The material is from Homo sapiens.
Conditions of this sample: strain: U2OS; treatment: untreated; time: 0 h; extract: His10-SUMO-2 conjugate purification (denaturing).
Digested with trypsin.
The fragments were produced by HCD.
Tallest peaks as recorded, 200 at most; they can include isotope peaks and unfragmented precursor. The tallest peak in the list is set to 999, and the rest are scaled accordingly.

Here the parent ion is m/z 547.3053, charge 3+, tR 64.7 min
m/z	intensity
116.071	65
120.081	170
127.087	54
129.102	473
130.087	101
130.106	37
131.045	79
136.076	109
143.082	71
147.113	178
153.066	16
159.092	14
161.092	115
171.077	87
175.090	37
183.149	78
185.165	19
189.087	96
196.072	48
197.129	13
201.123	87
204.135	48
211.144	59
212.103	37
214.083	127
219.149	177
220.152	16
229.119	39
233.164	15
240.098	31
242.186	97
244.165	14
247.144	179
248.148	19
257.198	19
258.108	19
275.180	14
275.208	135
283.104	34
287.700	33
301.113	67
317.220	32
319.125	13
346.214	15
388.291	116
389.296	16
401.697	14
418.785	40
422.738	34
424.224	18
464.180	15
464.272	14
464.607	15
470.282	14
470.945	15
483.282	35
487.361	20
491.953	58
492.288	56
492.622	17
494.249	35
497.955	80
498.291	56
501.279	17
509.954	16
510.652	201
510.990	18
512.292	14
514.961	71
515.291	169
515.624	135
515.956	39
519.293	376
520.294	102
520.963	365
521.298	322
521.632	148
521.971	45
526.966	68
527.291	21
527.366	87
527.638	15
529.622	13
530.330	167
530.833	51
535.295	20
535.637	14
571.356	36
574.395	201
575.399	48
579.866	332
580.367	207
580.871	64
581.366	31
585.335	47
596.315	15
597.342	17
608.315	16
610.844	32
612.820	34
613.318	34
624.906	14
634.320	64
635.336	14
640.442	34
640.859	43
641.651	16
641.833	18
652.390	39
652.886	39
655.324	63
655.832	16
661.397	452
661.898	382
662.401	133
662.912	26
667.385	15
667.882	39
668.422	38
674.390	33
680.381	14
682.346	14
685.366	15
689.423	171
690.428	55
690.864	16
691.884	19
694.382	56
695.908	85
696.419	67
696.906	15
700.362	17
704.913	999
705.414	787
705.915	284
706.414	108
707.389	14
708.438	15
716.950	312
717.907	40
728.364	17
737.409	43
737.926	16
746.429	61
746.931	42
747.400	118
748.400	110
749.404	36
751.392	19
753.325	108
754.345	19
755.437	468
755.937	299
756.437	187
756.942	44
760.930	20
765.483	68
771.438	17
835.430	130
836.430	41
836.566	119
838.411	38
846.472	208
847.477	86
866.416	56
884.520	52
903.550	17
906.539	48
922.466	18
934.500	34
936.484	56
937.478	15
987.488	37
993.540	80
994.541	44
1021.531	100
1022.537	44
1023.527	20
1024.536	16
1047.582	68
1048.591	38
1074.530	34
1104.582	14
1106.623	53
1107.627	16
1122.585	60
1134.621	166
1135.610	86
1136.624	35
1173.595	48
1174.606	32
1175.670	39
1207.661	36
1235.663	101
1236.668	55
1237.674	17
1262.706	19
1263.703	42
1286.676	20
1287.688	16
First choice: [+43.0058]-STSYVRTLDSVLKK (high)
Share of listed intensity explained: 47%
Bonds covered: 13 of 13
Measured neutral mass: 1638.894 Da
Order taken from the database: none
Assignments:
y12++: 704.913
y12++ isotope: 705.414
y1-H2O: 129.102
y13++: 755.437
y11++: 661.397
y11++ isotope: 661.898
y10++: 579.866
y13++ isotope: 755.937
y12++ 2nd isotope: 705.915
y10++ isotope: 580.367
y5: 574.395
y13++ 2nd isotope: 756.437
y1: 147.113
y6: 689.423
y9++: 530.330
y2: 275.208
y11++ 2nd isotope: 662.401
b2-H2O: 214.083
b13++: 747.400
y3: 388.291
imm Y: 136.076
y12++ 3rd isotope: 706.414
y1-NH3: 130.087
y12-H2O++: 695.908
b1: 131.045
b3-H2O: 301.113
y10++ 2nd isotope: 580.871
y13-H2O++: 746.429
y6 isotope: 690.428
y9++ isotope: 530.833
y5 isotope: 575.399
y13++ 3rd isotope: 756.942
y13-H2O++ isotope: 746.931
y11-H2O++: 652.390
y11-H2O++ isotope: 652.886
b7: 838.411
y1-H2O isotope: 130.106
y10-NH3++: 571.356
y5++: 287.700
y4: 487.361
y2-H2O: 257.198
y8: 903.550
y3 isotope: 389.296
b4-H2O: 464.180
b3: 319.125